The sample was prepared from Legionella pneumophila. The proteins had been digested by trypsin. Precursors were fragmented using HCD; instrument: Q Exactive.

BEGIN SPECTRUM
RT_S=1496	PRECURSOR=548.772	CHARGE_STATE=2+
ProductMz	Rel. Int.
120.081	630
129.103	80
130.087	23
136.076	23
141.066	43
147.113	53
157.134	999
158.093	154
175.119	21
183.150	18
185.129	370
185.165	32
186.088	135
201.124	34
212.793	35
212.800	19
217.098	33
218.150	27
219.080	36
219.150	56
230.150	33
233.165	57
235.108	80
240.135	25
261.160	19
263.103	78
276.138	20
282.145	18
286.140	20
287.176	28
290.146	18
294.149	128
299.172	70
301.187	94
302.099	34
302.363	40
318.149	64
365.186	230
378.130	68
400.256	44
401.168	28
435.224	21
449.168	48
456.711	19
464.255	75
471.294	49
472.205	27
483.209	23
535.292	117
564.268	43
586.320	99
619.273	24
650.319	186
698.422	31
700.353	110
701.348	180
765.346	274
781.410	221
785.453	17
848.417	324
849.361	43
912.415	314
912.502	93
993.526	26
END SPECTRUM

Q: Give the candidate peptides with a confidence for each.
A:
1. ALFDDAVAM[Oxidation]K [99%]

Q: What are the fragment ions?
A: 147.113 -> y1, 294.149 -> y2, 365.186 -> y3, 464.255 -> y4, 535.292 -> y5, 650.319 -> y6, 765.346 -> y7, 912.415 -> y8, 456.711 -> y8²⁺, 185.129 -> b2, 129.103 -> y1-H2O, 130.087 -> y1-NH3, 230.150 -> y2-CH4SO, 276.138 -> y2-H2O, 301.187 -> y3-CH4SO, 400.256 -> y4-CH4SO, 471.294 -> y5-CH4SO, 586.320 -> y6-CH4SO, 701.348 -> y7-CH4SO, 848.417 -> y8-CH4SO, 157.134 -> a2, 219.080 -> int(AM[Oxidation]), 233.165 -> int(LF-CO), 235.108 -> int(FD-CO), 261.160 -> int(LF), 263.103 -> int(FD), 286.140 -> int(DAV), 302.099 -> int(DDA), 318.149 -> int(VAM[Oxidation]), 378.130 -> int(FDD), 401.168 -> int(DDAV), 449.168 -> int(FDDA), 120.081 -> imm(F)

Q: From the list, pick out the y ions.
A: y1, y2, y3, y4, y5, y6, y7 and y8.

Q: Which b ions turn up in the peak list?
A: b2.

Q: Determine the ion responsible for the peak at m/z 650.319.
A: The peak at m/z 650.319 is assigned to y6, which represents the last 6 residues (DAVAMK), charge 1+.

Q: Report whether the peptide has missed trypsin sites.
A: None were missed.